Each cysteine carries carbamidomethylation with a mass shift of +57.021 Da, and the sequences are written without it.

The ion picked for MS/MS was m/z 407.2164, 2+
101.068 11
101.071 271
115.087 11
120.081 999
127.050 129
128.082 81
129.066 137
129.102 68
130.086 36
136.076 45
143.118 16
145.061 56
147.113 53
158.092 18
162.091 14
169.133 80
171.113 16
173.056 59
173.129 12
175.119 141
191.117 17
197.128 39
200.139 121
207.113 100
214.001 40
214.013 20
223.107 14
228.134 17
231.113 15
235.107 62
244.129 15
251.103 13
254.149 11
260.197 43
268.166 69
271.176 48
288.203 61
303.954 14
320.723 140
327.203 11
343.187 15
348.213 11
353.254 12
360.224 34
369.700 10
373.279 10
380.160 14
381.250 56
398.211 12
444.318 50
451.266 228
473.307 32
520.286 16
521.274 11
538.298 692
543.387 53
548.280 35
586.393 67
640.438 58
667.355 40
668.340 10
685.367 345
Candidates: {"GAFSYLR": 0.99}
Formula: C38H56N10O10 | Calculated monoisotopic mass: 812.4181 Da | Matched intensity: 67% | Bonds covered: 5 of 6 | Source protein: Striated muscle-specific serine/threonine-protein kinase (Speg, Q62407) | Neutral mass: 812.418 Da | Stretches of unproven order: G1-A2
Assigned peaks: y1 (175.119), y2 (288.203), y3 (451.266), y4 (538.298), y5 (685.367), y5++ (343.187), b2 (129.066), y1-NH3 (158.092), y2-NH3 (271.176), y4-H2O (520.286), y4-NH3 (521.274), y5-H2O (667.355), y5-NH3 (668.340), y6-H2O++ (369.700), a2 (101.071), precursor-H2O++ (398.211), internal-FS-CO (207.113), internal-SY-CO (223.107), internal-FS (235.107), internal-SY (251.103), imm F (120.081), imm Y (136.076)

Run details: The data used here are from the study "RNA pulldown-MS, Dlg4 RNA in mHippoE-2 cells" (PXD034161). Sampled organism(s): Mus musculus. Conditions of this sample: strain: mHippoE-2; material: hippocampal cell line lysate; extract: RNA pulldown, streptavidin-agarose, biotin elution. Protein digestion was performed with trypsin. The instrument was Q Exactive HF.